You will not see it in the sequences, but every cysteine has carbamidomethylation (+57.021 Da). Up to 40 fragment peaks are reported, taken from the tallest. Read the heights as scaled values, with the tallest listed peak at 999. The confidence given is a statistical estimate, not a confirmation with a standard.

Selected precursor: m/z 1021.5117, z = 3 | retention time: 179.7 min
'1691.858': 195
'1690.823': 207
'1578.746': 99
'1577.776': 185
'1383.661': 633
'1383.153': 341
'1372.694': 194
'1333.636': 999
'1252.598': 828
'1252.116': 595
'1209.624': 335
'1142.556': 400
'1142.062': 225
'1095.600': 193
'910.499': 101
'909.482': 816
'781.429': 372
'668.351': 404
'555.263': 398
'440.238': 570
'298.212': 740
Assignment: IAIVYGYPERGDDGAIYNSVQLIDAHGR [probable]
PTMs: none
Formula: C136H208N38O43
Backbone bonds with an ion: 13 of 27
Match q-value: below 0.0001
Neutral mass: 3061.513 Da
Order not shown by the fragments: I1-I3, G6-Y7, P8-A15, S19-V20, A25-R28
Peak annotations:
'1691.858': 195 "?"
'1690.823': 207 "b16"
'1578.746': 99 "?"
'1577.776': 185 "b15"
'1383.661': 633 "y25(2+) isotope"
'1383.153': 341 "y25(2+)"
'1372.694': 194 "y12"
'1333.636': 999 "y24(2+)"
'1252.598': 828 "?"
'1252.116': 595 "y23(2+)"
'1209.624': 335 "y11"
'1142.556': 400 "y21(2+) isotope"
'1142.062': 225 "y21(2+)"
'1095.600': 193 "y10"
'910.499': 101 "?"
'909.482': 816 "y8"
'781.429': 372 "y7"
'668.351': 404 "y6"
'555.263': 398 "y5"
'440.238': 570 "y4"
'298.212': 740 "b3"

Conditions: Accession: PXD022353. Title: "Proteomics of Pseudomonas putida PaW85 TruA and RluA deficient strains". The sample comes from Pseudomonas putida KT2440. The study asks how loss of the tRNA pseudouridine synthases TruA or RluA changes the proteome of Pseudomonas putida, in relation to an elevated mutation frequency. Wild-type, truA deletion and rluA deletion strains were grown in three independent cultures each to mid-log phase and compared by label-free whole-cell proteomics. Experimental condition: strain: PaW85 (KT2440 isogenic); material: whole cells; genotype: rluA deletion; medium: M9 glucose + casamino acids; time: mid-log phase. Cleaved with trypsin. Measured on LTQ Orbitrap XL.